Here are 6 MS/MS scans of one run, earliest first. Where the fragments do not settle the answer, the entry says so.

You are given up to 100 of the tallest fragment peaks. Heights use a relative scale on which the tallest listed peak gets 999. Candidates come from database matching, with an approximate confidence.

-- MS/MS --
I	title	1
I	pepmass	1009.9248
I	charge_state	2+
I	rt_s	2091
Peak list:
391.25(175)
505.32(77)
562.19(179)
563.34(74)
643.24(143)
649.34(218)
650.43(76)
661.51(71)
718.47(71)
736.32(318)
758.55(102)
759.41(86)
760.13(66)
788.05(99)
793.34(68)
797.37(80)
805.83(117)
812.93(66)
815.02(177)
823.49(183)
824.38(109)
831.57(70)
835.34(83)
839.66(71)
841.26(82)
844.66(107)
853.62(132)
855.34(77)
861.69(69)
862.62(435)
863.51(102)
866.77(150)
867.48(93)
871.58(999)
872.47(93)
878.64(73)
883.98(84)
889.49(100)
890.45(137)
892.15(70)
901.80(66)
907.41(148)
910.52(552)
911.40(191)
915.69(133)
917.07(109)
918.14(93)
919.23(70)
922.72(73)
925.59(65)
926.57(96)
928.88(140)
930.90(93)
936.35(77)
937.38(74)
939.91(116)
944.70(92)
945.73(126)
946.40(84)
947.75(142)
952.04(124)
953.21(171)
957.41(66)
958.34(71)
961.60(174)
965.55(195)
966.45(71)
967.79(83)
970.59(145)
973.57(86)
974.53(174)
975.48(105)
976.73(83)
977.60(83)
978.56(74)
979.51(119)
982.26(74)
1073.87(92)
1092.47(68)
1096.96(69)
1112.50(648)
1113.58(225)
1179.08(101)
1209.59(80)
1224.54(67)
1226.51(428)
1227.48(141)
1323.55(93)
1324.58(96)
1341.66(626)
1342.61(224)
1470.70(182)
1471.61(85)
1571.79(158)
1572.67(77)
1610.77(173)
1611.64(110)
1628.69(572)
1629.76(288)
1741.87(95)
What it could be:
* NYLGTEN[Deamidated]NN[Deamidated]SSSSSGTEQK 0.55
* NYLGTENN[Deamidated]N[Deamidated]SSSSSGTEQK 0.40
These differ only in where the modification sits.
Protein match: P146 adhesin like-protein, p97 paralog (p146, Q5ZZM3) | Precursor neutral mass: 2017.835 Da
Annotation (top candidate): 391.25 = b_3, 505.32 = y_4, 562.19 = y_5, 563.34 = y_5 isotope, 649.34 = y_6, 661.51 = b_6-NH3, 718.47 = y_7-H2O, 736.32 = y_7, 793.34 = b_7, 815.02 = y_16++, 823.49 = y_8, 824.38 = y_8 isotope, 862.62 = y_17-H2O++, 871.58 = y_17++, 889.49 = b_8-H2O, 890.45 = b_8-NH3, 907.41 = b_8, 910.52 = y_9, 911.40 = y_9 isotope, 953.21 = y_18++, 979.51 = y_10-H2O, 1092.47 = b_10-NH3, 1112.50 = y_11, 1113.58 = y_11 isotope, 1209.59 = y_12-NH3, 1226.51 = y_12, 1227.48 = y_12 isotope, 1323.55 = y_13-H2O, 1324.58 = y_13-NH3, 1341.66 = y_13, 1342.61 = y_13 isotope, 1470.70 = y_14, 1471.61 = y_14 isotope, 1571.79 = y_15, 1572.67 = y_15 isotope, 1610.77 = y_16-H2O, 1611.64 = y_16-H2O isotope, 1628.69 = y_16, 1629.76 = y_16 isotope, 1741.87 = y_17

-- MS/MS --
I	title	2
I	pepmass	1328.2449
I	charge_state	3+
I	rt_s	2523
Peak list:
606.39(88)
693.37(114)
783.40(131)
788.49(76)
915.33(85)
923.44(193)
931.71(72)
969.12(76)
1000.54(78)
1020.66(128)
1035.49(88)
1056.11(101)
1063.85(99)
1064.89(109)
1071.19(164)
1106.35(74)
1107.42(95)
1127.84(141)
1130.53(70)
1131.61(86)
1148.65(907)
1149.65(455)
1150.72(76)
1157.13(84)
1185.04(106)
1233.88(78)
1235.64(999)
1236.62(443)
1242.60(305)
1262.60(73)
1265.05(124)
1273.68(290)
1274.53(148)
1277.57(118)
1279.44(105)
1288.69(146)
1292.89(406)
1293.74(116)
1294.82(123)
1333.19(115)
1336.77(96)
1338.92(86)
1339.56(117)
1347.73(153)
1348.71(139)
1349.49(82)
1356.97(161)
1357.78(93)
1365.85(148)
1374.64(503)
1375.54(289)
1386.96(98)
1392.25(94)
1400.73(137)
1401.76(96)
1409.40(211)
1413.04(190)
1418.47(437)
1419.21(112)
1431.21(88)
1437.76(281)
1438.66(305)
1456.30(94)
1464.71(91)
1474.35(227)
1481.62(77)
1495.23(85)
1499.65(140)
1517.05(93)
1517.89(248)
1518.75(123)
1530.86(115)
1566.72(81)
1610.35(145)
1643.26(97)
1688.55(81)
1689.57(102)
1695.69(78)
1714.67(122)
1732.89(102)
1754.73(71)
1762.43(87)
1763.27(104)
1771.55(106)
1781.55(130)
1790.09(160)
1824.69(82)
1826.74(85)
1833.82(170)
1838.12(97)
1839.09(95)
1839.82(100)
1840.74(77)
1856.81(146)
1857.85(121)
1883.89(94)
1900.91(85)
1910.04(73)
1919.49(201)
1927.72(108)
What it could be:
* TTTTNSNTQSSSTSTN[Deamidated]NQSSN[Deamidated]GSQQMASPQTESSLSTAK 0.45
* TTTTNSNTQSSSTSTNN[Deamidated]QSSN[Deamidated]GSQQMASPQTESSLSTAK 0.25
* TTTTNSNTQSSSTSTN[Deamidated]NQSSNGSQQ[Deamidated]MASPQTESSLSTAK 0.05
* something unlisted 0.25
These differ only in where the modification sits.
Precursor neutral mass: 3981.713 Da
Annotation (top candidate): 606.39 = y_6 or b_6, 693.37 = y_7, 923.44 = y_9, 1020.66 = y_20++, 1106.35 = b_11-NH3, 1130.53 = y_11-H2O, 1131.61 = y_11-NH3, 1148.65 = y_11, 1149.65 = y_11 isotope, 1185.04 = y_23++, 1235.64 = y_12, 1236.62 = y_12 isotope, 1242.60 = y_24++, 1273.68 = b_25++, 1288.69 = y_13-H2O, 1292.89 = y_25++, 1336.77 = y_26++, 1374.64 = b_27++, 1418.47 = b_28++, 1437.76 = y_14, 1438.66 = y_14 isotope, 1474.35 = y_29++, 1481.62 = b_15-H2O, 1499.65 = b_15, 1517.89 = y_30++, 1530.86 = b_30++, 1689.57 = y_33++ or b_33++, 1732.89 = y_34++ or b_34++, 1790.09 = y_35++, 1839.82 = b_18-NH3, 1840.74 = b_18-NH3 isotope, 1856.81 = b_18, 1857.85 = b_18 isotope, 1910.04 = b_38-H2O++

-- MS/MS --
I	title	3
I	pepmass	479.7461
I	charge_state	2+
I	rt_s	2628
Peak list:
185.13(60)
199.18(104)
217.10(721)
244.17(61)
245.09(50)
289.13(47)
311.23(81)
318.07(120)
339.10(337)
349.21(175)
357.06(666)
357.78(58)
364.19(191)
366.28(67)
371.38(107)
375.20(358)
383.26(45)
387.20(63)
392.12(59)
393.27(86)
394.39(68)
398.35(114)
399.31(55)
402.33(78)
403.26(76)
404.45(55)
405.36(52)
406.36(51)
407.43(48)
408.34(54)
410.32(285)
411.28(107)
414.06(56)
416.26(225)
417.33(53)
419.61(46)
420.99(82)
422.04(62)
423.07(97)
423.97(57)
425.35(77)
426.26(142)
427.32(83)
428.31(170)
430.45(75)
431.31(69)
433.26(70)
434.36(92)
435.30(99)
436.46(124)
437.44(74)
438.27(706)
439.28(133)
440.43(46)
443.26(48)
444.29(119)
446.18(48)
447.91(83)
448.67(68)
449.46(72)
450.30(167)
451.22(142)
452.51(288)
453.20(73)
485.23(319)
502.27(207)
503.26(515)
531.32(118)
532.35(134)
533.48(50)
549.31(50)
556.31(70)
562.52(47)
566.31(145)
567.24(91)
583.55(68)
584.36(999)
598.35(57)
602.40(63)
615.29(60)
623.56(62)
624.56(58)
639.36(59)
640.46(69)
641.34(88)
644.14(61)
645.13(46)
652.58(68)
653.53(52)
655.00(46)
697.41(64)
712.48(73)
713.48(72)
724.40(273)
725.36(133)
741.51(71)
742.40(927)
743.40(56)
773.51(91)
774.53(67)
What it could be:
* ENLVQGTPT 0.99
Monoisotopic mass: 957.4767 Da | Mass error: +1.0 ppm | Backbone bonds with an ion: 6 of 8 | Protein match: Thioredoxin (trxA, Q600Q8) | Precursor neutral mass: 957.478 Da
Annotation: 217.10 = y_2, 244.17 = b_2, 318.07 = y_3, 339.10 = b_3-H2O, 357.06 = b_3, 375.20 = y_4, 438.27 = b_4-H2O, 503.26 = y_5, 566.31 = b_5-H2O, 584.36 = b_5, 602.40 = y_6, 641.34 = b_6, 697.41 = y_7-H2O, 724.40 = b_7-H2O, 742.40 = b_7, 743.40 = b_7 isotope

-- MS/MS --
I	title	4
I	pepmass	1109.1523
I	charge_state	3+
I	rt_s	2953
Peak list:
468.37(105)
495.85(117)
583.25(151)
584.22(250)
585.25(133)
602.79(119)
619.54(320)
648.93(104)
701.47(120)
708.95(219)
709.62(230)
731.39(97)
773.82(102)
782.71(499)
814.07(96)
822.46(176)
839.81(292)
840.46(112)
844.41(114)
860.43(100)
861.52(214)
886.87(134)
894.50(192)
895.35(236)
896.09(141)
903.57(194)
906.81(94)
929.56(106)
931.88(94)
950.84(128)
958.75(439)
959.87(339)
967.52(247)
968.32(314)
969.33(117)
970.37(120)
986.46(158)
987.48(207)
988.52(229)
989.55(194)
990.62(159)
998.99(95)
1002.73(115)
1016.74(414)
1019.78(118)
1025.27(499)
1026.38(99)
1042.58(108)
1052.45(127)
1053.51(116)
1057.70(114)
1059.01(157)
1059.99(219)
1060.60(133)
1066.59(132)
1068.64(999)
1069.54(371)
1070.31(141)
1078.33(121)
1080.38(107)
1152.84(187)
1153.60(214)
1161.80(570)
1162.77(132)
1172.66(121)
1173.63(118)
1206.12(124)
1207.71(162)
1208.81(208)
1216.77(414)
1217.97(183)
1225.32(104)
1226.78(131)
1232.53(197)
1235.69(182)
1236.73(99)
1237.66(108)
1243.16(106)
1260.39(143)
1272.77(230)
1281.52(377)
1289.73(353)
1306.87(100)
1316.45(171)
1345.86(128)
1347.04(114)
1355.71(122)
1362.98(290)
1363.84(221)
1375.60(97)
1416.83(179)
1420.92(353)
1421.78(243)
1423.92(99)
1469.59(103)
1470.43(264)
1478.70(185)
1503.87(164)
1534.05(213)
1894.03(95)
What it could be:
* QNQDDFQQVSSN[Deamidated]QQNFGQNQQNQSGYHR 0.60
* QNQDDFQQVSSNQQN[Deamidated]FGQNQQNQSGYHR 0.10
* QNQDDFQQVSSNQQNFGQN[Deamidated]QQNQSGYHR 0.10
* QNQDDFQQVSSNQQNFGQNQ[Deamidated]QNQSGYHR 0.05
* something unlisted 0.15
These differ only in where the modification sits.
Protein match: Small ribosomal subunit protein bS6 (rpsF, Q600Z6) | Precursor neutral mass: 3324.435 Da
Annotation (top candidate): 583.25 = b_5-H2O, 584.22 = b_5-NH3, 619.54 = y_5, 708.95 = y_12++, 782.71 = y_13++, 844.41 = y_7-NH3, 861.52 = y_7, 903.57 = y_15++, 967.52 = y_16++, 987.48 = b_8-NH3, 1025.27 = y_17++, 1068.64 = y_18++, 1161.80 = y_20++, 1216.77 = y_21-H2O++, 1289.73 = y_22++, 1362.98 = y_23++, 1375.60 = b_12-NH3, 1416.83 = y_12, 1420.92 = y_24++

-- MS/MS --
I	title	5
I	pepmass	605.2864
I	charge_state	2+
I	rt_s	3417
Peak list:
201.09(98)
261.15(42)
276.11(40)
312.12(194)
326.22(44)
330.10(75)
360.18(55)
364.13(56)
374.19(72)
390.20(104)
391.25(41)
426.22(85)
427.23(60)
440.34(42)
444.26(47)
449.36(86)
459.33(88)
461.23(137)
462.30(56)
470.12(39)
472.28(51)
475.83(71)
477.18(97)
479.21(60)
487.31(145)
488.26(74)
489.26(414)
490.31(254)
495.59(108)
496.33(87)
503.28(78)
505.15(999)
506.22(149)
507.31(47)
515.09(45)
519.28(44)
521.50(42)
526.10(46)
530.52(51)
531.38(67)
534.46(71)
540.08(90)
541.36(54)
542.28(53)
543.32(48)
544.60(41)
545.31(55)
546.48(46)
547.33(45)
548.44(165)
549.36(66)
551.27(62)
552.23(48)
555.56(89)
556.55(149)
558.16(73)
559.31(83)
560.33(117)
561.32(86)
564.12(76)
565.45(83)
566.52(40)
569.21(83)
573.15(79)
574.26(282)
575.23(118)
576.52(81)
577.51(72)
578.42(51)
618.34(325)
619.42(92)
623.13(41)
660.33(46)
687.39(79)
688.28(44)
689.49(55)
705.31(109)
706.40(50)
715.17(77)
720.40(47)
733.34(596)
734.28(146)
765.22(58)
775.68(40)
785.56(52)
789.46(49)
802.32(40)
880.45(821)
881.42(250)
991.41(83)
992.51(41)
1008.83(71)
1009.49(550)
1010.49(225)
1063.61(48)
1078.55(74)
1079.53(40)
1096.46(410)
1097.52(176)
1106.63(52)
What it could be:
* ISEFDLNN[Deamidated]EK 0.55
* ISEFDLN[Deamidated]NEK 0.40
These differ only in where the modification sits.
Protein match: Acyl carrier protein phosphodiesterase (acpD, Q600K2) | Precursor neutral mass: 1208.558 Da
Annotation (top candidate): 201.09 = b_2, 276.11 = y_2, 312.12 = b_3-H2O, 330.10 = b_3, 374.19 = y_3-NH3, 459.33 = b_4-H2O, 477.18 = b_4, 487.31 = y_4-H2O, 496.33 = y_8-H2O++, 505.15 = y_4, 506.22 = y_4 isotope, 574.26 = b_5-H2O, 575.23 = b_5-H2O isotope, 618.34 = y_5, 619.42 = y_5 isotope, 687.39 = b_6-H2O, 688.28 = b_6-H2O isotope, 705.31 = b_6, 706.40 = b_6 isotope, 733.34 = y_6, 734.28 = y_6 isotope, 802.32 = b_7-NH3, 880.45 = y_7, 881.42 = y_7 isotope, 991.41 = y_8-H2O, 1009.49 = y_8, 1010.49 = y_8 isotope, 1078.55 = y_9-H2O, 1096.46 = y_9, 1097.52 = y_9 isotope

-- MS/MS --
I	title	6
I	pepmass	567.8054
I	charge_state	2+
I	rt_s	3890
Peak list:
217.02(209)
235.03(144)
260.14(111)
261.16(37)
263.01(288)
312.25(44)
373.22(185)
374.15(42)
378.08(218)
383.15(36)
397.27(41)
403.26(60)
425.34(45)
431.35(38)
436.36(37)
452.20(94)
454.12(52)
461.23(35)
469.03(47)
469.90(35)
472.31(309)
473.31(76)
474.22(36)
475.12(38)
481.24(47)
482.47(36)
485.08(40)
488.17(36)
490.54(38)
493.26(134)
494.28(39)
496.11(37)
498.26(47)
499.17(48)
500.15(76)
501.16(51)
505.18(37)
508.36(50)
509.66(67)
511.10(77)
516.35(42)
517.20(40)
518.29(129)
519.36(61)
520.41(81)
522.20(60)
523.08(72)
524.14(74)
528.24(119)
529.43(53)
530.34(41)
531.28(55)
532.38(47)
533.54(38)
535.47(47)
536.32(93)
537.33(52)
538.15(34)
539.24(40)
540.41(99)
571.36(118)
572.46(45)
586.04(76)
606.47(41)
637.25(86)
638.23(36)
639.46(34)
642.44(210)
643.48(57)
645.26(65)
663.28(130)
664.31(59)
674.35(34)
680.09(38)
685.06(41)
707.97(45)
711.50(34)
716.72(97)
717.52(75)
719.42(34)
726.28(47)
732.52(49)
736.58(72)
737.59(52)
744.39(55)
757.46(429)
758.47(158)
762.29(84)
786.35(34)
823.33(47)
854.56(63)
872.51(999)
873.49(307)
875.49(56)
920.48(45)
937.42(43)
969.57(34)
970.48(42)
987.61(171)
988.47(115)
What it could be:
* FDDN[Deamidated]AVVIIK 0.99
Monoisotopic mass: 1133.5968 Da | Mass error: -0.5 ppm | Backbone bonds with an ion: 9 of 9 | Protein match: Large ribosomal subunit protein uL14 (rplN, Q601K4) | Precursor neutral mass: 1133.596 Da
Annotation: 235.03 = a_2, 260.14 = y_2, 263.01 = b_2, 373.22 = y_3, 374.15 = y_3 isotope, 378.08 = b_3, 472.31 = y_4, 473.31 = y_4 isotope, 475.12 = b_4-H2O, 493.26 = b_4, 571.36 = y_5, 572.46 = y_5 isotope, 642.44 = y_6, 643.48 = y_6 isotope, 645.26 = b_6-H2O, 663.28 = b_6, 664.31 = b_6 isotope, 744.39 = b_7-H2O, 757.46 = y_7, 758.47 = y_7 isotope, 762.29 = b_7, 872.51 = y_8, 873.49 = y_8 isotope, 987.61 = y_9, 988.47 = b_9

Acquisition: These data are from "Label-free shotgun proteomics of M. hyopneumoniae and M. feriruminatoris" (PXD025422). Organisms in this study: Mesomycoplasma hyopneumoniae 232 and Mycoplasma feriruminatoris. Whole-proteome label-free shotgun comparison of a slow-growing mycoplasma (M. hyopneumoniae) and a fast-growing one (M. feriruminatoris) to study proteome features linked to growth rate. Cells of each species were grown in their own medium, lysed with urea or SDS buffer, with two biological replicates per condition and species. Sample details: strain: 232; material: cells; medium: Hayflick medium without glucose with 0.5% sodium pyruvate; time: 48 h growth. Peptides were generated by digestion with trypsin. Fragmentation was carried out by CID, with LTQ Orbitrap Velos as the instrument. Fragment masses are of low resolution, good to about 0.5 m/z.